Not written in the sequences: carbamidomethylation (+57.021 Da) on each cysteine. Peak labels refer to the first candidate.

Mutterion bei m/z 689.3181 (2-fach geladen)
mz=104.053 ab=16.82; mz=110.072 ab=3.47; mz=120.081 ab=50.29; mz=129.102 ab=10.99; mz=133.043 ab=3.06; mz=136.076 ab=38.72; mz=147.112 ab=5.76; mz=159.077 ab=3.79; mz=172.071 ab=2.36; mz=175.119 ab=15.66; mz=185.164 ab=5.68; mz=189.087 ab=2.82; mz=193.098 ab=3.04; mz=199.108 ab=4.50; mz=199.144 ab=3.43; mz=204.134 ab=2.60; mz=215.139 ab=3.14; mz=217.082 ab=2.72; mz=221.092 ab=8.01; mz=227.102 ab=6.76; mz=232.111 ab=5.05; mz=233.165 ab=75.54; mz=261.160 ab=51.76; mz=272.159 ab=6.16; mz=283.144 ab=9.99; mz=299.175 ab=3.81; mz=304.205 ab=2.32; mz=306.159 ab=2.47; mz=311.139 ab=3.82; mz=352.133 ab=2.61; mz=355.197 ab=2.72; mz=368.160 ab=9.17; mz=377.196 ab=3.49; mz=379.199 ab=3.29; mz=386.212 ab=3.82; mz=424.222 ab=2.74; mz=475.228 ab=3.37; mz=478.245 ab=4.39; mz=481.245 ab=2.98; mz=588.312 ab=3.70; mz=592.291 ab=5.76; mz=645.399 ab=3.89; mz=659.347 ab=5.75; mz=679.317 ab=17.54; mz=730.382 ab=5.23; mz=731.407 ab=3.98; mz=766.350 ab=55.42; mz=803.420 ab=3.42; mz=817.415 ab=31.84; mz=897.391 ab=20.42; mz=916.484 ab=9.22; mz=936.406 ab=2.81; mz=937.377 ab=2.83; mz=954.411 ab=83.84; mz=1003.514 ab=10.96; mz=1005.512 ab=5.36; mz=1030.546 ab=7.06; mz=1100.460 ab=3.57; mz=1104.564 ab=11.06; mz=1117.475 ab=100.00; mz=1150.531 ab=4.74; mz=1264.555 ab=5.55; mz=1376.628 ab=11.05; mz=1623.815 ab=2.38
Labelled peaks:
175.119 y_1+
306.159 y_2+
377.196 y_3+
478.245 y_4+
592.291 y_5+
679.317 y_6+
766.350 y_7+
897.391 y_8+
954.411 y_9+
1117.475 y_10+
1264.555 y_11+
261.160 b_2+
424.222 b_3+
481.245 b_4+
936.406 y_9-H2O+
937.377 y_9-NH3+
1100.460 y_10-NH3+
233.165 a_2+
193.098 internal YG-CO
221.092 internal YG
283.144 internal FY-CO
311.139 internal FY
352.133 internal YGM
368.160 internal FYG
104.053 imm(M)
120.081 imm(F)
136.076 imm(Y)
Sequence: IFYGMSSNTAMR [high]
PTMs: none | Calculated monoisotopic mass: 1376.6217 Da | Explained intensity: 74% | Bonds covered: 11 of 11 | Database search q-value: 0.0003 | Source protein: GMP reductase (NEMVEDRAFT_v1g227565, A7SWU4) | Protein positions: 267-278 | Protein's organism: Nematostella vectensis | Precursor neutral mass: 1376.622 Da | Order not fixed by the main ion series: none

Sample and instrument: The sample was obtained from Nematostella vectensis. Digestion enzyme: trypsin. MS used: Q Exactive. These are deconvoluted peaks, so an ion of higher charge, the precursor included, can appear at its 1+ m/z.